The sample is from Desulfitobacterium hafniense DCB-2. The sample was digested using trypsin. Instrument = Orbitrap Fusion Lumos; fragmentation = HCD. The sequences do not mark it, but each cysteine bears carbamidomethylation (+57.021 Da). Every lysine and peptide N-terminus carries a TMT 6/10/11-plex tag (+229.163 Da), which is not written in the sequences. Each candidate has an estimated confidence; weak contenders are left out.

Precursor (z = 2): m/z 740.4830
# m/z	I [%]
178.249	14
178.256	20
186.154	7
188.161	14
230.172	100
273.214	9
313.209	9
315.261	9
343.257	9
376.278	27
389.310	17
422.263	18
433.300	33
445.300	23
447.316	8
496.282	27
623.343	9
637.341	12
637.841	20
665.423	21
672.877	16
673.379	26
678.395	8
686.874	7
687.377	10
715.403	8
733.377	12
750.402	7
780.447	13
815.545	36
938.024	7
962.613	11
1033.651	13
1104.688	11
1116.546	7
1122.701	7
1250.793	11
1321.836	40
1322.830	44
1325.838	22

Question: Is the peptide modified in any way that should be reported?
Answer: None.

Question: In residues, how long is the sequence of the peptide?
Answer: 7 amino acid residues.

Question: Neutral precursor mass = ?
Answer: Subtract 1.00728 from the m/z and multiply the result by 2: 1478.951 Da.

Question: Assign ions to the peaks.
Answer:
| m/z | ion |
|---|---|
| 376.278 | y1 +K |
| 447.316 | y2 +A |
| 665.423 | y4 +FA |
| 780.447 | y5 +D |
| 343.257 | b1 +L |
| 815.545 | b3 +KD |
| 962.613 | b4 +F |
| 1033.651 | b5 +A |
| 1104.688 | b6 +A |
| 315.261 | a1 |
| 230.172 | tag ion |

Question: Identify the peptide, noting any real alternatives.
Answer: LKDFAAK 0.99